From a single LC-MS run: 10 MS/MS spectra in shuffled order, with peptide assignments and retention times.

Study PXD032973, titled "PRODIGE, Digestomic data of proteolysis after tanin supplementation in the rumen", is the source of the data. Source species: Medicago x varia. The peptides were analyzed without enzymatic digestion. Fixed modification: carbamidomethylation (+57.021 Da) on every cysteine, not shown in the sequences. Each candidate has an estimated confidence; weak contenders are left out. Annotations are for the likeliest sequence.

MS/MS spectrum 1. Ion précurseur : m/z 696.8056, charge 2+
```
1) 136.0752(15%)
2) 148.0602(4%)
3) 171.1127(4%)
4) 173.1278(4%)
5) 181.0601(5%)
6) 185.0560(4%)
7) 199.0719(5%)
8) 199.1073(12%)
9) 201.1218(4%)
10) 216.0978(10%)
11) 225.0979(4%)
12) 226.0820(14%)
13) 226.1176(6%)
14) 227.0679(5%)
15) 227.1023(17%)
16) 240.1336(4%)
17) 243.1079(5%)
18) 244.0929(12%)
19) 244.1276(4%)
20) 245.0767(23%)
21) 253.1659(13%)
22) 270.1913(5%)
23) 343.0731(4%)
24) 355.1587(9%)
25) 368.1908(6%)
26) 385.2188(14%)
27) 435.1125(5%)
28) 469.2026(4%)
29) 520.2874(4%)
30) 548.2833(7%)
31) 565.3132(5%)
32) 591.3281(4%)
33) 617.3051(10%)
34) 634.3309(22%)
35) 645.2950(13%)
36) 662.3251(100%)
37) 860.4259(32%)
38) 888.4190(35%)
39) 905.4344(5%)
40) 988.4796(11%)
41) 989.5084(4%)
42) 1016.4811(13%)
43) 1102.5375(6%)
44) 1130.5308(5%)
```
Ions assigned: b5 662.3251, b7 888.4190, a7 860.4259, y2-H2O 245.0767, a5 634.3309, internal-PE 227.1023, Y immonium 136.0752, internal-NE-H2O 226.0820, b3 385.2188, b2-NH3 253.1659, b5-NH3 645.2950, b8 1016.4811, internal-PE-CO 199.1073, internal-NE 244.0929, a8 988.4796, internal-NE-CO 216.0978, internal-PEQ 355.1587, b4 548.2833, b3-NH3 368.1908, b9 1130.5308, internal-QN 243.1079, b2 270.1913, a4 520.2874, internal-NPEQ 469.2026
Leading candidate: IRDYNPEQNED 99%
Eluted at 9.6 min

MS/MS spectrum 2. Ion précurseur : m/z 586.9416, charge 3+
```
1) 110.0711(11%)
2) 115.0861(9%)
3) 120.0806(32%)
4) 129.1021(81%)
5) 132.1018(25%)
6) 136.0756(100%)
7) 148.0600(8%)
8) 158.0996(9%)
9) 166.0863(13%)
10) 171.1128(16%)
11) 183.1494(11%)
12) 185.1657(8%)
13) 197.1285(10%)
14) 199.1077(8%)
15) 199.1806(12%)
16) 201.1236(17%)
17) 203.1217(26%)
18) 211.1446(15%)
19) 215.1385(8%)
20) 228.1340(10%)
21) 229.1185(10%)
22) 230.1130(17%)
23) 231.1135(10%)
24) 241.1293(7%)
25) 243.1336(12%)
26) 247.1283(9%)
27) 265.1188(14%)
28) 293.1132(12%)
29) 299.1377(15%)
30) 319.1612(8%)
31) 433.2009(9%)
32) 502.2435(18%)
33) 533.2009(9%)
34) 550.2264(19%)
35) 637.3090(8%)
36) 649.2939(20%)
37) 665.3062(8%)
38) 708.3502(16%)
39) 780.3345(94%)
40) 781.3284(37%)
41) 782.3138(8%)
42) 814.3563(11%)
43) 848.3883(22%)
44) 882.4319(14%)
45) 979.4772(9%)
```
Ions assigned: Y immonium 136.0756, b6 780.3345, a2 203.1217, y1 132.1018, internal-RDYD 550.2264, b4 502.2435, internal-PT-CO 171.1128, y7 882.4319, b13++ 814.3563, y2-H2O 229.1185, b2 231.1135, y2 247.1283, y7-NH3++ 433.2009, y8 979.4772, b5 665.3062, a5 637.3090, internal-PT 199.1077
Leading candidate: MVRDYDPTTRYNDL 99%
Eluted at 19.3 min

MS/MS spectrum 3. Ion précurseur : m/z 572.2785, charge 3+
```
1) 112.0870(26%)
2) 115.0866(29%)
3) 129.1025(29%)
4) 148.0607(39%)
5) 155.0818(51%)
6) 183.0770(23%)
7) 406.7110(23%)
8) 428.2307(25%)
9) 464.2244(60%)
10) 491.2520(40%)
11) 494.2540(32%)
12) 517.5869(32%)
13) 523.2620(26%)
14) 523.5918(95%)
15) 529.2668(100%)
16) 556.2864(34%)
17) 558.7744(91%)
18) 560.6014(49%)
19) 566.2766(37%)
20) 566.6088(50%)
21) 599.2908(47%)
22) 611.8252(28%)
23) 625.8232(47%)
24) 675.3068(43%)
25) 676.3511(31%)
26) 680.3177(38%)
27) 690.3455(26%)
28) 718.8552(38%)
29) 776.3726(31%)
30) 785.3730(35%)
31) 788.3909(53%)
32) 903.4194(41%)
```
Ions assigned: y10++ 558.7744, b8++ 464.2244, y7 788.3909, prec-NH3+++ 566.6088, b5 599.2908, b11-NH3++ 625.8232, y6 675.3068, y8 903.4194, y1 148.0607, b13-NH3++ 718.8552, y12++ 680.3177, prec-H2O+++ 566.2766, y14-NH3++ 785.3730, b10++ 556.2864, R-NH3 immonium 112.0870, b12-NH3++ 690.3455, b7++ 406.7110, b2-NH3 183.0770
Leading candidate: QARNEGRDLAREGNE 99%
Eluted at 6.6 min

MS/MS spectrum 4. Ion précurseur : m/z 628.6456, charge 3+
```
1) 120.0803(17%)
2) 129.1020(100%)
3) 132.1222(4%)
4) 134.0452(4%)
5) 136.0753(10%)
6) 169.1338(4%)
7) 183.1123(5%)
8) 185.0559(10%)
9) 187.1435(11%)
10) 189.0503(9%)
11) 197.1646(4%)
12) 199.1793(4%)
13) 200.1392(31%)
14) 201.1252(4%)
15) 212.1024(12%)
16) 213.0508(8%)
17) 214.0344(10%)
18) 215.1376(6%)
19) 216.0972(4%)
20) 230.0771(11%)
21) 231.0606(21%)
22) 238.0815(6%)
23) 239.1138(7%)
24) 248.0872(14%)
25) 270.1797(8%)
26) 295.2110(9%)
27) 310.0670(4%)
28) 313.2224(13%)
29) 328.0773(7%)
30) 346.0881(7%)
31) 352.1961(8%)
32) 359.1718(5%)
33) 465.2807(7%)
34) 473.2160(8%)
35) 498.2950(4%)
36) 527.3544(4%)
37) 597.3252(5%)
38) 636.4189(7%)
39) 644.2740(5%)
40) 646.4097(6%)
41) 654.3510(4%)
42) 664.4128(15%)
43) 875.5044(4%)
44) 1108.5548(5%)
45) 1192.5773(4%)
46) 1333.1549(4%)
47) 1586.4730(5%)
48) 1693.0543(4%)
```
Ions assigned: b2 200.1392, y2-NH3 231.0606, F immonium 120.0803, b6 664.4128, y2 248.0872, b3 313.2224, y2-H2O 230.0771, b3-H2O 295.2110, internal-ITH 352.1961, internal-PNFN 473.2160, y3-NH3 346.0881, a6 636.4189, internal-IITH 465.2807, b6-H2O 646.4097, internal-PNFNGN 644.2740, internal-PNF 359.1718, b2-NH3 183.1123, b11++ 597.3252, y1 134.0452, b12++ 654.3510, b5 527.3544, b8 875.5044
Leading candidate: AKIITHPNFNGNTLDND 99%
Eluted at 18.6 min

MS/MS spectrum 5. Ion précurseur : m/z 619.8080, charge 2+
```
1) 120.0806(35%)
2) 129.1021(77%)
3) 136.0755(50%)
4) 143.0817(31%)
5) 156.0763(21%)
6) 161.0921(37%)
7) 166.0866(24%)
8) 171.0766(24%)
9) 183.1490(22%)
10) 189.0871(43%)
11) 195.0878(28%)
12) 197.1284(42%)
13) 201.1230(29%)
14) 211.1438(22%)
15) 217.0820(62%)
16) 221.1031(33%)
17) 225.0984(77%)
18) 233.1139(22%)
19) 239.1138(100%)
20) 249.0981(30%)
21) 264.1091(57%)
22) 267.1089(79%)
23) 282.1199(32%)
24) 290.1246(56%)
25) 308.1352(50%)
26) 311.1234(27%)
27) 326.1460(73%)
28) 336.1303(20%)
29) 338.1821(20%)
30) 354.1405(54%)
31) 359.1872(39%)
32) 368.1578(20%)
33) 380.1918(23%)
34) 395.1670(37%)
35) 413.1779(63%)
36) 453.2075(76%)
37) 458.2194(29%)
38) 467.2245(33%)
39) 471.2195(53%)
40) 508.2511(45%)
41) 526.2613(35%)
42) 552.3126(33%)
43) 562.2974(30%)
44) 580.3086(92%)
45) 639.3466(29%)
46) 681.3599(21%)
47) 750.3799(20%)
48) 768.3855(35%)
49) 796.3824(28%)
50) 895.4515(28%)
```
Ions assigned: y4-H2O 453.2075, b3 326.1460, b4 413.1779, internal-HTD 354.1405, y4 471.2195, b3-H2O 308.1352, b5-H2O 508.2511, b2 189.0871, a2 161.0921, b4-H2O 395.1670, b7 768.3855, b5 526.2613, b6 639.3466, y8-H2O 895.4515, b2-H2O 171.0766, internal-LEH 380.1918, y2 233.1139, b7-H2O 750.3799, internal-EHT 368.1578, internal-HTD-H2O 336.1303, internal-HSL 338.1821
Leading candidate: STHSLLEHTDV 90%
Eluted at 14.3 min

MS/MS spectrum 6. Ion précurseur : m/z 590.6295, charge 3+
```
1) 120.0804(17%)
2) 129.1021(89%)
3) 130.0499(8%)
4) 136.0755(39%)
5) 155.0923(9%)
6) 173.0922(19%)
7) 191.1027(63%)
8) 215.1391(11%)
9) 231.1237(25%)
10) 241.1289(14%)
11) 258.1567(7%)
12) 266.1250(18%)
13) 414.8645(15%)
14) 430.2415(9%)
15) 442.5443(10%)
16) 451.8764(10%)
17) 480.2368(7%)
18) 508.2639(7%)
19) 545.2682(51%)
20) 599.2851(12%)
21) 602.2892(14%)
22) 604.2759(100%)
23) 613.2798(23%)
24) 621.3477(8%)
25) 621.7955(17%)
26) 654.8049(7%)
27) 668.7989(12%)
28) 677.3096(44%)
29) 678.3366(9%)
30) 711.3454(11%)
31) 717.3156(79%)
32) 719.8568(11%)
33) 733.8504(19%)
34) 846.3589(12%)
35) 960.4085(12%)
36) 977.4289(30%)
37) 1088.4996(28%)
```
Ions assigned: b12-H2O++ 604.2759, b7 717.3156, y2 191.1027, b5 545.2682, b13++ 677.3096, b11 1088.4996, b12++ 613.2798, b14++ 733.8504, y2-H2O 173.0922, internal-HQ 266.1250, b6 602.2892, b2-NH3 241.1289, b8 846.3589, b13-NH3++ 668.7989, b10 960.4085, internal-IT 215.1391, b4 430.2415, b2 258.1567
Leading candidate: TRTADGDEGGKHQLITA 99%
Eluted at 9.4 min

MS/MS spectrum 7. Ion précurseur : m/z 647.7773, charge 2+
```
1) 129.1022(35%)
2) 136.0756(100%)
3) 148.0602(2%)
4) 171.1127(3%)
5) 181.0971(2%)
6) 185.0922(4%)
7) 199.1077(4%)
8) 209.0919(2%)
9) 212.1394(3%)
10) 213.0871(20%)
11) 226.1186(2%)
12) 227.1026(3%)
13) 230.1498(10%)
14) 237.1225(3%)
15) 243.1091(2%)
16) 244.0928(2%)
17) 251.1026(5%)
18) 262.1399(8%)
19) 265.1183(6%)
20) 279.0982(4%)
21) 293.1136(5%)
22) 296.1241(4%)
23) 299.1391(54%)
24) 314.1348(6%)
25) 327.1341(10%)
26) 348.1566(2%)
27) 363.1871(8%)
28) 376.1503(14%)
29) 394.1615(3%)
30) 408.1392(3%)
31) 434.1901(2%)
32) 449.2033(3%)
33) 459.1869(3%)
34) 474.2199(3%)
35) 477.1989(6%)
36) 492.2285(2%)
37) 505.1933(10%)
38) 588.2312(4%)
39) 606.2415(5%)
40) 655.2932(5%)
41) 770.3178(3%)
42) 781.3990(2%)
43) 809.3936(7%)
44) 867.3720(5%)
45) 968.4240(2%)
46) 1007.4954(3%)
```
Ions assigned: Y immonium 136.0756, a2 299.1391, internal-PD 213.0871, internal-PDY 376.1503, internal-TK 230.1498, internal-PDYE 505.1933, b2 327.1341, y2 262.1399, y3 363.1871, internal-YT 265.1183, internal-YTPD 477.1989, internal-TPD 314.1348, y7 867.3720, internal-YE 293.1136, internal-PDYET 606.2415, y5 655.2932, internal-DY-CO 251.1026, internal-PD-CO 185.0922, internal-TP 199.1077, internal-DY 279.0982, internal-TPD-H2O 296.1241, y4-H2O 474.2199, y6 770.3178, internal-TP-CO 171.1127, internal-TK-H2O 212.1394, internal-DYE 408.1392, internal-YET 394.1615, internal-YT-CO 237.1225, y4 492.2285, y7++ 434.1901, internal-TP-H2O 181.0971, y8 968.4240
Leading candidate: YYTPDYETKD 99%
Eluted at 13.3 min

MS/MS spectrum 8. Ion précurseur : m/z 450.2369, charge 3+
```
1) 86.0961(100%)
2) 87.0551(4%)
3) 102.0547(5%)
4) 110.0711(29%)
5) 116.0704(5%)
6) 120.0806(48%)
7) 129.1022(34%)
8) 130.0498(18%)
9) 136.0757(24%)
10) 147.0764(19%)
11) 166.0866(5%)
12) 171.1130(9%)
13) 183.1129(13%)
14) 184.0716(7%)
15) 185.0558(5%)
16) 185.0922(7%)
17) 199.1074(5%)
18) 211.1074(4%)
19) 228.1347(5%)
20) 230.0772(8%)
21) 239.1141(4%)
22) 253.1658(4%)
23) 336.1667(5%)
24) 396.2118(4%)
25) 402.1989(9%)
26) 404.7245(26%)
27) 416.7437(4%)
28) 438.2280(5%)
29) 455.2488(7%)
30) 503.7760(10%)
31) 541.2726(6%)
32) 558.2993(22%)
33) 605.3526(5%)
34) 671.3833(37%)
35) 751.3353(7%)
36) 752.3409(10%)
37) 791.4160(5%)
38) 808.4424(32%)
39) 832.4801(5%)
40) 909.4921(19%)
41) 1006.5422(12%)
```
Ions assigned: L/I immonium 86.0961, y6 671.3833, y7 808.4424, H immonium 110.0711, y7++ 404.7245, y5 558.2993, y8 909.4921, y1 147.0764, y1-NH3 130.0498, y9 1006.5422, y9++ 503.7760, y4 402.1989, internal-PT-CO 171.1130, internal-ND 230.0772, internal-PS 185.0922, y8++ 455.2488, y5-NH3 541.2726, b2 228.1347, internal-PTHIR 605.3526, internal-PTH 336.1667, internal-PT 199.1074, b2-NH3 211.1074, internal-TH 239.1141, N immonium 87.0551
Leading candidate: LNDPTHIRPSAQ 99%
Eluted at 11.3 min

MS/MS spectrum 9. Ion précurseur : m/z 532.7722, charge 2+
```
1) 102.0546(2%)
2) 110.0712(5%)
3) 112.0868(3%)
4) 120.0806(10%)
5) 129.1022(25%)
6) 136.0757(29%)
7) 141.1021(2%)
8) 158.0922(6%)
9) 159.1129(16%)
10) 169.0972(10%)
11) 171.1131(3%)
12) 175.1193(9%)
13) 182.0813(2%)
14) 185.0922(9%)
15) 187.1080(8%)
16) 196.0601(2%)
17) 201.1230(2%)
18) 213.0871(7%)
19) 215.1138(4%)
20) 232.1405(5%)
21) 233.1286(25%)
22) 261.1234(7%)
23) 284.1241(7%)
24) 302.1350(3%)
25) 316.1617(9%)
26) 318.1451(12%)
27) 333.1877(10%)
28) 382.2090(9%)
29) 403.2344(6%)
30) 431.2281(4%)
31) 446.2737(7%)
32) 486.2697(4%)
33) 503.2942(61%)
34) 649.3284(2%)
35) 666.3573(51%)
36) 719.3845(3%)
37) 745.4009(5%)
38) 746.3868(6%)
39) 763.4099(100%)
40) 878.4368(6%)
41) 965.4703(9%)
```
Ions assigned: y7 763.4099, y5 503.2942, y6 666.3573, Y immonium 136.0757, internal-PY-CO 233.1286, a2 159.1129, internal-PYG 318.1451, b2-H2O 169.0972, y3 333.1877, internal-DP-CO 185.0922, y7++ 382.2090, y3-NH3 316.1617, y1 175.1193, y9 965.4703, b2 187.1080, y4 446.2737, internal-PY 261.1234, internal-DP 213.0871, b3-H2O 284.1241, y7-NH3 746.3868, y8 878.4368, y1-NH3 158.0922, y7-H2O 745.4009, y2 232.1405, y5-NH3 486.2697, y2-NH3 215.1138, internal-PYGL 431.2281, b3 302.1350, R-NH3 immonium 112.0868, internal-GL 171.1131, y6-NH3 649.3284
Leading candidate: VSDPYGLTGR 99%
Eluted at 15.2 min

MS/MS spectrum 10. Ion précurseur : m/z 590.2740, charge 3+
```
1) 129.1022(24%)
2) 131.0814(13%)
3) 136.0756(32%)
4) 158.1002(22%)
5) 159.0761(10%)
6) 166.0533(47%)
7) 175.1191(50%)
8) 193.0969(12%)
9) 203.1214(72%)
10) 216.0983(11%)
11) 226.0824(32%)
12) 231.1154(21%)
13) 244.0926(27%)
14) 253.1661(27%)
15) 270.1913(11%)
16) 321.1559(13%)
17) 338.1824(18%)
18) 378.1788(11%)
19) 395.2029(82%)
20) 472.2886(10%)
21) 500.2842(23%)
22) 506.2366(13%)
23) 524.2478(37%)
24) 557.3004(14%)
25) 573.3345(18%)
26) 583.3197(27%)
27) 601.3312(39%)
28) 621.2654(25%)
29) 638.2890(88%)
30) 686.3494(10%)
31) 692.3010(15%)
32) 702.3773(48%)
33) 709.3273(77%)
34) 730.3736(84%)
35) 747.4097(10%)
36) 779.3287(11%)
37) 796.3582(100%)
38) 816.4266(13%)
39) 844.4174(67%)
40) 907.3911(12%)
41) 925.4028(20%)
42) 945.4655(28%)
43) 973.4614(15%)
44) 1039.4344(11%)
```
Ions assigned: y7 796.3582, y5 638.2890, b6 730.3736, y3 395.2029, y6 709.3273, b7 844.4174, y1 175.1191, a6 702.3773, b5 601.3312, y4 524.2478, Y immonium 136.0756, internal-EN-H2O 226.0824, a8 945.4655, b2-NH3 253.1661, internal-EN 244.0926, b5-H2O 583.3197, y5-NH3 621.2654, b4 500.2842, y8 925.4028, a5 573.3345, y2 338.1824, b8 973.4614, y6-NH3 692.3010, internal-SA-CO 131.0814, y4-H2O 506.2366, y2-NH3 321.1559, a7 816.4266, y8-H2O 907.3911, internal-EN-CO 216.0983, b2 270.1913, y7-NH3 779.3287, y3-NH3 378.1788, internal-SA 159.0761, a4 472.2886
Leading candidate: IRETTENESANEGYR 99%
Eluted at 7.8 min